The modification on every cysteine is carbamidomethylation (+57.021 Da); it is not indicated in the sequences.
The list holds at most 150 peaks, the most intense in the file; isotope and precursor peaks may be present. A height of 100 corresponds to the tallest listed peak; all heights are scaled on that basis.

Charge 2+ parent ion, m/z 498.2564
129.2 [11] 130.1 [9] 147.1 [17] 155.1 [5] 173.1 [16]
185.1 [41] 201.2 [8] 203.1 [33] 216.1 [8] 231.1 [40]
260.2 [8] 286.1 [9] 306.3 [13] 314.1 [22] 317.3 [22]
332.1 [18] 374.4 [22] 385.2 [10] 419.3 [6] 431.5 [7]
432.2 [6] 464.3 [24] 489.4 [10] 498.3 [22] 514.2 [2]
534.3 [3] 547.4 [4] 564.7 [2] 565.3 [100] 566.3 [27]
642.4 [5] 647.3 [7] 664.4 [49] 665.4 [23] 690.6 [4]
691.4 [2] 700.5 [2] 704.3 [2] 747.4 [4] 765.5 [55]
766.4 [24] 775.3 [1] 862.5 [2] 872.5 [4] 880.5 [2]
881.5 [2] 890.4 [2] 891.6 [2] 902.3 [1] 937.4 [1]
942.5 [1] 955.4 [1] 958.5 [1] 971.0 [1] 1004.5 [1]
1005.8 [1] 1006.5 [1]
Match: DDTVTFGLK
Assignment confidence: very strong
Modified residues: none; Chemical formula: C44H70N10O16; Monoisotopic mass: 994.4971 Da; Mass error: +1.1 ppm; Matched intensity: 73%; Bond coverage: 8 of 8; Protein: Apolipoprotein Bb, tandem duplicate 1 isoform X1 (apobb.1, A0A8M2B7H0); Protein's organism: Danio rerio
Marked peaks: 129.2 = y1-H2O, 147.1 = y1, 203.1 = a2, 231.1 = b2, 260.2 = y2, 314.1 = b3-H2O, 317.3 = y3, 332.1 = b3, 374.4 = y7-H2O(2+), 464.3 = y4, 489.4 = precursor-H2O(2+), 514.2 = b5-H2O, 547.4 = y5-H2O, 565.3 = y5, 566.3 = y5 isotope, 647.3 = y6-NH3, 664.4 = y6, 665.4 = y6 isotope, 747.4 = y7-H2O, 765.5 = y7, 766.4 = y7 isotope, 862.5 = y8-H2O, 880.5 = y8

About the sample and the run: Source species: Danio rerio. Sample details: material: extracellular vesicles. Protease used: trypsin. MS instrument: LTQ Orbitrap | fragmentation: HCD. Fragment masses are of low resolution, good to about 0.5 m/z.